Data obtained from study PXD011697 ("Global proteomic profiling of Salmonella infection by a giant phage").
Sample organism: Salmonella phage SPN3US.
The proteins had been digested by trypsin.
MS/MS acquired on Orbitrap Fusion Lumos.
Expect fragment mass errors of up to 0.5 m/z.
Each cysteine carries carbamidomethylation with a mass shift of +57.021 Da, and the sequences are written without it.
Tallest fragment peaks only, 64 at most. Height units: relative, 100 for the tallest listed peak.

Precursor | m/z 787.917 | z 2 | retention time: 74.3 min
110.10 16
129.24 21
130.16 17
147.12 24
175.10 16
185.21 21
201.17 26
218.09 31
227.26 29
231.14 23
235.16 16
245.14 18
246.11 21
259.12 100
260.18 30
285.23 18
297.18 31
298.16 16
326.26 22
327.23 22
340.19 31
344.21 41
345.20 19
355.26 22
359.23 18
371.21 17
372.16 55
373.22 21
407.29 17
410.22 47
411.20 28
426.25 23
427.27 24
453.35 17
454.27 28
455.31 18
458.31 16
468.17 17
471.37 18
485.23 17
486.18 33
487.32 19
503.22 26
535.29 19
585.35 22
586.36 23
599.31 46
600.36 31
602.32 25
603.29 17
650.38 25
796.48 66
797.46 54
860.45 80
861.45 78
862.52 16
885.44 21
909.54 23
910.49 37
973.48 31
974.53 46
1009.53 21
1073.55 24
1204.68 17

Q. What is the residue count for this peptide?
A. Residue count: 14.

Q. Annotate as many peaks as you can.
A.
147.12 → y1 +K
407.29 → y3 +M(ox)L
535.29 → y4 +Q
650.38 → y5 +D
860.45 → y7 +PL
973.48 → y8 +L
259.12 → b3 +SGN
372.16 → b4 +L
503.22 → b5 +M
602.32 → b6 +V
485.23 → b5-H2O
486.18 → b5-NH3
585.35 → b6-NH3
231.14 → a3
344.21 → a4

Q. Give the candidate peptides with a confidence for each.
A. {"SGNLMVLPLDQM(ox)LK": "almost certain, 99%"}